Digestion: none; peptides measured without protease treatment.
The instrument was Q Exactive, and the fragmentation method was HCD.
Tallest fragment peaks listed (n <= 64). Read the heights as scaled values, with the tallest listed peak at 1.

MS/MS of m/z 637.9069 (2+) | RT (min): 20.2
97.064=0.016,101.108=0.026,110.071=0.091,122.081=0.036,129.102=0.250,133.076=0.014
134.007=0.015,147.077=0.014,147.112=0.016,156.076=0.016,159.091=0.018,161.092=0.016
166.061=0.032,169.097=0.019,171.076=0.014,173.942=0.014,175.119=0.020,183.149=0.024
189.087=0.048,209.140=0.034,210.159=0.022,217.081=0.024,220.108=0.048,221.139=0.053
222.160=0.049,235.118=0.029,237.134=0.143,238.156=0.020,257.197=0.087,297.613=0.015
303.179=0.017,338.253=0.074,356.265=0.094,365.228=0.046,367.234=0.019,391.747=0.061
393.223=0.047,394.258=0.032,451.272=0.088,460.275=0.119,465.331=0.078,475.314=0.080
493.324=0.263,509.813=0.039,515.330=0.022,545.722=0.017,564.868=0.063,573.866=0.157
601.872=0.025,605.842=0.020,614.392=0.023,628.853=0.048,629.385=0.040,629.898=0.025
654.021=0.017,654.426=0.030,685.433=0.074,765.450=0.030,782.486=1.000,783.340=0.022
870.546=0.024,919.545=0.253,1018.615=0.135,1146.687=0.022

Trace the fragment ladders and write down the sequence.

The precursor is at m/z 637.9069, its charge is 2+, and its neutral mass is 1273.799 Da.

We read the y series from the C-terminus, starting from water plus a proton (19.018):
y1 147.077: +128.059 = Q
y2 303.179: +156.102 = R
y4 515.330: +212.151 = possibly L/I + V (order not shown)
y5 614.392: +99.062 = V
y6 685.433: +71.041 = A
y7 782.486: +97.053 = P
y8 919.545: +137.059 = H
y9 1018.615: +99.070 = V
Last y ion to MH+: 256.19 = a mass that would fit K + K

The b series is read from the N-terminus and starts from a proton (1.007):
b2 257.197: +256.190 = a mass that would fit K + K
b3 356.265: +99.068 = V
b4 493.324: +137.059 = H

Putting the steps together: (256.190 Da)VHPAV(212.151 Da)RQ. This is not a full sequence.

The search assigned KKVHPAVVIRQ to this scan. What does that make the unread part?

KK weighs 256.190, for the gap of 256.190.
VI weighs 212.152, for the gap of 212.151.
The whole peptide comes to 1273.798 Da, against 1273.799 measured.

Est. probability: 99%
Fragment ions: 101.108 (a1), 110.071 (imm. H), 147.077 (y1), 169.097 (internal-PA), 209.140 (internal-VH-28), 235.118 (internal-HP), 237.134 (internal-VH), 257.197 (b2), 303.179 (y2), 338.253 (b3-18), 356.265 (b3), 365.228 (internal-KVH), 367.234 (internal-PAVV), 391.747 (y7^2+), 460.275 (y8^2+), 465.331 (a4), 475.314 (b4-18), 493.324 (b4), 509.813 (y9^2+), 515.330 (y4), 564.868 (b10^2+), 573.866 (y10^2+), 614.392 (y5), 629.385 (p-17^2+), 685.433 (y6), 765.450 (y7-17), 782.486 (y7), 919.545 (y8), 1018.615 (y9)